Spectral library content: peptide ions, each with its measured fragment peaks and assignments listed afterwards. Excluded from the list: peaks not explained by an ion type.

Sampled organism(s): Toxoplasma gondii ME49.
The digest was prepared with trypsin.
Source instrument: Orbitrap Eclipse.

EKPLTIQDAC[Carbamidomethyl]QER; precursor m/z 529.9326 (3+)
- 101.070 Th, 28 (Imm-Q)
- 175.119 Th, 35 (y1)
- 240.134 Th, 28 (b2-H2O)
- 258.146 Th, 14 (b2)
- 294.181 Th, 16 (int PLT-H2O)
- 304.160 Th, 16 (y2)
- 312.192 Th, 19 (int PLT)
- 432.222 Th, 29 (y3)
- 444.684 Th, 21 (y7-H2O 2+)
- 450.274 Th, 13 (b4-H2O)
- 551.319 Th, 36 (b5-H2O)
- 569.329 Th, 19 (b5)
- 592.252 Th, 59 (y4)
- 663.290 Th, 49 (y5)
- 664.410 Th, 15 (b6-H2O)
- 778.317 Th, 100 (y6)
- 889.350 Th, 41 (y7-NH3)
- 906.374 Th, 56 (y7)
Confidence in the match: 99%